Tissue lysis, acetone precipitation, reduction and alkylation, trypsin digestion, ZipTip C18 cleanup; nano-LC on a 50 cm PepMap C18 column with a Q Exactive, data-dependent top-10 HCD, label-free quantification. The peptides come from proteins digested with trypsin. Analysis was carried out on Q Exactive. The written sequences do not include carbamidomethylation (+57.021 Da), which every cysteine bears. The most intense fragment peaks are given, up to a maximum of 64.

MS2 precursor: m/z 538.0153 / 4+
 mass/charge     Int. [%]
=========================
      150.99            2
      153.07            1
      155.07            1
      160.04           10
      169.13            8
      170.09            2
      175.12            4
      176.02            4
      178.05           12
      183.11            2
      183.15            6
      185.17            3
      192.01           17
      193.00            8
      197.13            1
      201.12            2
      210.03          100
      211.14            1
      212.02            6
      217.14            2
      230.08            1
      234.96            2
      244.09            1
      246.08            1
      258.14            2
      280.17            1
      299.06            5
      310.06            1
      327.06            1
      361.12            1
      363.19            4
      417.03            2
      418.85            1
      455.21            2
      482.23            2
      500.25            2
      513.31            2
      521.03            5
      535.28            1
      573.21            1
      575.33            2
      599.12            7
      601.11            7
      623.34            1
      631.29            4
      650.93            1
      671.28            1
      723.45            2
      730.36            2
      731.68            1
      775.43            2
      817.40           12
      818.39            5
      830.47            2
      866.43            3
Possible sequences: {"NMDNIKATYAPLSVMHSEK": "90%"}
Modified residues: none
Theoretical neutral mass: 2148.0344 Da
Intensity explained: 10%
Bond coverage: 6 of 18
Explained peaks:
| m/z | ion |
|---|---|
| 363.19 | y3 |
| 500.25 | y4 |
| 631.29 | y5 |
| 730.36 | y6 |
| 817.40 | y7 |
| 361.12 | b3 |
| 258.14 | y2-H2O |